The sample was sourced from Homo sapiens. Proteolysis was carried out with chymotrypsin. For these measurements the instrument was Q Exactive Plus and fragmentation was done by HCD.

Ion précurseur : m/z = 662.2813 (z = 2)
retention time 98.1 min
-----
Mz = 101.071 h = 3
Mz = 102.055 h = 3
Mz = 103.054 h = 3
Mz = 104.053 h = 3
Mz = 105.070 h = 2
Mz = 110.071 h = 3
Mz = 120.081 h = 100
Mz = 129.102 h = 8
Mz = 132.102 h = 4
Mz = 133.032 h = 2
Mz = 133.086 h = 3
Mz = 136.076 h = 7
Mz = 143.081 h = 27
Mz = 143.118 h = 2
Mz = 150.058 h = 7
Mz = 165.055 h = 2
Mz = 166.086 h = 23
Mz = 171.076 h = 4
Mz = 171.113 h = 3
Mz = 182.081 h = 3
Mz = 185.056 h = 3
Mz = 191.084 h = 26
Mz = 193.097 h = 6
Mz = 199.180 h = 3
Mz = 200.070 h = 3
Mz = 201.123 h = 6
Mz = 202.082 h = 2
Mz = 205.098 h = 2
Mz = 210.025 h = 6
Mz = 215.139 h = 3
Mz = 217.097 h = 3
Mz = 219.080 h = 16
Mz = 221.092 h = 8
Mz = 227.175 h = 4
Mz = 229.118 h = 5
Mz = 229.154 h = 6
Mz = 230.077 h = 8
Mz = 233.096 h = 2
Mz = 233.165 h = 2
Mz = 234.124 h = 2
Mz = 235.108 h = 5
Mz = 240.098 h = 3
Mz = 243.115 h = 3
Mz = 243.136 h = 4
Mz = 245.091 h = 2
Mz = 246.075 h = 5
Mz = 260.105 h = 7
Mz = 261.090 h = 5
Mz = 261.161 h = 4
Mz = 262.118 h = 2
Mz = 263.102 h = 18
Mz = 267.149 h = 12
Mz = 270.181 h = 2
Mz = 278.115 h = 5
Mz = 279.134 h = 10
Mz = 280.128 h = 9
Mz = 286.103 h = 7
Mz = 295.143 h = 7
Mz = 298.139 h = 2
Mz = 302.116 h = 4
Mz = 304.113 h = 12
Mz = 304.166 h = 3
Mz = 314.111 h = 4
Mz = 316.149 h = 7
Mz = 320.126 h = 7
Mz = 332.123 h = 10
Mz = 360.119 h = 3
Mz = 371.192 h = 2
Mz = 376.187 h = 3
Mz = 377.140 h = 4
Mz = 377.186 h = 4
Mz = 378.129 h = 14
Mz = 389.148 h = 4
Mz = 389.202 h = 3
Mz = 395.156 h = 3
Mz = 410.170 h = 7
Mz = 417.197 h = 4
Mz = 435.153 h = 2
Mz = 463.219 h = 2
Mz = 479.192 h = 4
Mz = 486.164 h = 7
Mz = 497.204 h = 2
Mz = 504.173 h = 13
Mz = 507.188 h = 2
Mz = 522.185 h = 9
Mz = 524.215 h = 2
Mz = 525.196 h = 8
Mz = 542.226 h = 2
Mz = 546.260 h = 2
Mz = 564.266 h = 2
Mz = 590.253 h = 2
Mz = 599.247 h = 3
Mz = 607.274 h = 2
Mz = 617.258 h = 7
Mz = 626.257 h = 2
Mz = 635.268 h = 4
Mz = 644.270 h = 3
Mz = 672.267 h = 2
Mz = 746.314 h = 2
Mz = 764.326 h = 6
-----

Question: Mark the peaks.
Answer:
y1 +F	166.09
y2 +N	280.13
y3 +D	395.16
y4 +F	542.23
b2 +SM	219.08
b3 +T	320.13
b5 +SD	522.19
b6 +I	635.27
y2-H2O	262.12
y2-NH3	263.10
y3-H2O	377.14
y3-NH3	378.13
y4-H2O	524.22
y4-NH3	525.20
y5-NH3	672.27
b3-H2O	302.12
b4-H2O	389.15
b5-H2O	504.17
b6-H2O	617.26
b7-H2O	764.33
a2	191.08
a6	607.27
int. DI-CO	201.12
int. DN-CO	202.08
int. MT-CO	205.10
int. DI	229.12
int. DN	230.08
int. MT	233.10
int. IF-CO	233.17
int. IF	261.16
int. FF-CO	267.15
int. TSD-H2O	286.10
int. FF	295.14
int. SDI-H2O	298.14
int. TSD	304.11
int. SDI	316.15
int. DIF	376.19
int. FFD	410.17
int. TSDI	417.20
int. MTSD	435.15
int. SDIF	463.22
imm(M)	104.05
imm(F)	120.08

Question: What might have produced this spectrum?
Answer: SMTSDIFFDNF, 99%

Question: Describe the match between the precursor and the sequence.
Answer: The error is -0.6 ppm relative to the theoretical m/z of 662.2817.

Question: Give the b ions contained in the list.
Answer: b2, b3, b5 and b6.

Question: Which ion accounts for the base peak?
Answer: m/z 120.081 represents imm(F), namely the immonium ion of phenylalanine.